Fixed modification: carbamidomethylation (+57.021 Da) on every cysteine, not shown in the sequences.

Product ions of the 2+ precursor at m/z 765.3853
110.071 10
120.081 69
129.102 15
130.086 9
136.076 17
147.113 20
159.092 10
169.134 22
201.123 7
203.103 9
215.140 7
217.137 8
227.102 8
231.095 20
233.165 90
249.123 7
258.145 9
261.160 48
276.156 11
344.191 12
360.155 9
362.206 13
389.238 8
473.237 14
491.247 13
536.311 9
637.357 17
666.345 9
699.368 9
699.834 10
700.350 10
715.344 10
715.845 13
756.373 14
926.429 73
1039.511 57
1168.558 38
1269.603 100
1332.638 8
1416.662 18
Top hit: IFTELCETFLEK
Reliability: confident
Could also be: none found
Modified residues: only the fixed ones; Chemical formula: C70H108N14O22S; Precursor error: +5.0 ppm; Matched intensity: 82%; From protein: Transportin-3 (Tnpo3, Q6P2B1); Position in protein: 298-309; Stretches of unproven order: C6-E7
Peak annotations: 1269.603 = y10, 233.165 = a2, 926.429 = y7, 120.081 = immonium F, 1039.511 = y8, 261.160 = b2, 1168.558 = y9, 147.113 = y1, 231.095 = int. TE, 1416.662 = y11, 637.357 = y5, 129.102 = y1-H2O, 473.237 = b4-H2O, 756.373 = p-H2O 2+, 362.206 = b3, 491.247 = b4, 344.191 = b3-H2O, 276.156 = y2, 699.834 = y11-H2O 2+, 536.311 = y4, 130.086 = y1-NH3, 203.103 = int. TE-CO, 258.145 = y2-H2O, 389.238 = y3, 249.123 = int. FT

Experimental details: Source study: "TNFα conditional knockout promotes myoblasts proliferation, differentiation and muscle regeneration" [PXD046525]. The biological material was derived from Mus musculus. Conditions of this sample: material: primary myoblasts; genotype: floxed control (Tnf flox); time: 2 days differentiation; extract: cytoplasmic protein fraction. Digestion enzyme: trypsin. These are HCD spectra acquired on Orbitrap Exploris 480.